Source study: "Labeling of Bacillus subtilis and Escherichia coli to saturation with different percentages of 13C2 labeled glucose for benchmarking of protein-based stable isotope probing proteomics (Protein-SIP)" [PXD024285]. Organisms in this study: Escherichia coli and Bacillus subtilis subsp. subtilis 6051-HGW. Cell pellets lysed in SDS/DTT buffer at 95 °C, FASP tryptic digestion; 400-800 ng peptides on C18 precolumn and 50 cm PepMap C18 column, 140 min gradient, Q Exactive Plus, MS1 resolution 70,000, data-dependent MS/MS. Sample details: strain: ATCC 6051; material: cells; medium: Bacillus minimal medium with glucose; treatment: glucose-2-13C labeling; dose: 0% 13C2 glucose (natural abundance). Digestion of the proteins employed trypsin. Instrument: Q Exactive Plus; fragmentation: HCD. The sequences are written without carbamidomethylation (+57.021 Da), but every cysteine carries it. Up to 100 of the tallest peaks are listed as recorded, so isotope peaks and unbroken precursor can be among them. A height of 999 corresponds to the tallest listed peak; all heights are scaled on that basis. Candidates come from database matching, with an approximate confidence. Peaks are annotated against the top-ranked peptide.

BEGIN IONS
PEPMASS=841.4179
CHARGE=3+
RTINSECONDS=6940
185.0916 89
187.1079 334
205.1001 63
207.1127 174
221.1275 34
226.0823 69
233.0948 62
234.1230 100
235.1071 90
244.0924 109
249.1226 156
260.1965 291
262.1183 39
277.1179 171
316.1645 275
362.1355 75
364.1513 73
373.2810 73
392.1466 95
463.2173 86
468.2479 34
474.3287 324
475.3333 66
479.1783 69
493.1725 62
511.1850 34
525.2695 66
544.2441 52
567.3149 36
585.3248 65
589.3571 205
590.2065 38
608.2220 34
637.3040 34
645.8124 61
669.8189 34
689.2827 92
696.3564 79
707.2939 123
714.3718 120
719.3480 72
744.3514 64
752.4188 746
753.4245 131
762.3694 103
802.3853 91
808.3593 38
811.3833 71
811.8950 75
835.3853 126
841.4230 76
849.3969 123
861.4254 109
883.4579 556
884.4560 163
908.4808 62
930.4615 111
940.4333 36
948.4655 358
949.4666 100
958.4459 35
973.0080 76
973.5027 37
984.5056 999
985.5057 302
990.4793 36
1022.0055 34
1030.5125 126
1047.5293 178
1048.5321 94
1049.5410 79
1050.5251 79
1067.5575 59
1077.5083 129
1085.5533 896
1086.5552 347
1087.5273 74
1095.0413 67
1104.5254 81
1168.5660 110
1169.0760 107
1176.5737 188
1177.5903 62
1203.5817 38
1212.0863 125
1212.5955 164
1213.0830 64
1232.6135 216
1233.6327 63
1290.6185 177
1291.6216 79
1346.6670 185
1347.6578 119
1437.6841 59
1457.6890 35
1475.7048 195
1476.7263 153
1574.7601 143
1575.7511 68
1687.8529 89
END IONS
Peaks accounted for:
- 260.1965: y2 +LK
- 373.2810: y3 +I
- 474.3287: y4 +T
- 589.3571: y5 +D
- 752.4188: y6 +Y
- 883.4579: y7 +M
- 984.5056: y8 +T
- 1085.5533: y9 +T
- 1232.6135: y10 +F
- 1346.6670: y11 +N
- 1475.7048: y12 +E
- 1574.7601: y13 +V
- 1687.8529: y14 +L
- 908.4808: y15(2+) +K
- 973.0080: y16(2+) +E
- 1030.5125: y17(2+) +D
- 1095.0413: y18(2+) +E
- 1168.5660: y19(2+) +F
- 1212.0863: y20(2+) +S
- 187.1079: b2 +VS
- 463.2173: b4 +FE
- 707.2939: b6 +DE
- 835.3853: b7 +K
- 948.4655: b8 +L
- 1047.5293: b9 +V
- 1176.5737: b10 +E
- 1290.6185: b11 +N
- 645.8124: b11(2+)
- 1437.6841: b12 +F
- 719.3480: b12(2+)
- 1457.6890: y12-18
- 1022.0055: y17-17(2+)
- 316.1645: b3-18
- 689.2827: b6-18
- 930.4615: b8-18
- 637.3040: b11-17(2+)
- 811.3833: b14-18(2+)
- 958.4459: b16-18(2+)
- 205.1001: internal-TM-28
- 207.1127: internal-SF-28
- 221.1275: internal-FT-28
- 226.0823: internal-EN-18
- 233.0948: internal-TM
- 234.1230: internal-NF-28
- 235.1071: internal-SF
- 244.0924: internal-EN
- 249.1226: internal-FT
- 262.1183: internal-NF
- 277.1179: internal-FE
- 364.1513: internal-SFE
- 392.1466: internal-FED
- 479.1783: internal-SFED
- 511.1850: internal-TMYD
- 475.3333: y4+i
- 753.4245: y6+i
- 884.4560: y7+i
- 949.4666: b8+i
- 973.5027: y16(2+)+i
- 985.5057: y8+i
- 1048.5321: b9+i
- 1049.5410: b9+2i
- 1086.5552: y9+i
- 1169.0760: y19(2+)+i
- 1212.5955: y20(2+)+i
- 1291.6216: b11+i
- 1575.7511: y13+i
Suggested sequence: VSFEDEKLVENFTTMYDTILK
ID confidence: 99%
Cleavages seen: 19 of 20 | Protein: Large ribosomal subunit protein uL1 (rplA, Q06797) | Protein's organism: Bacillus subtilis | Measured neutral mass: 2521.232 Da | Order not shown by the fragments: L20-K21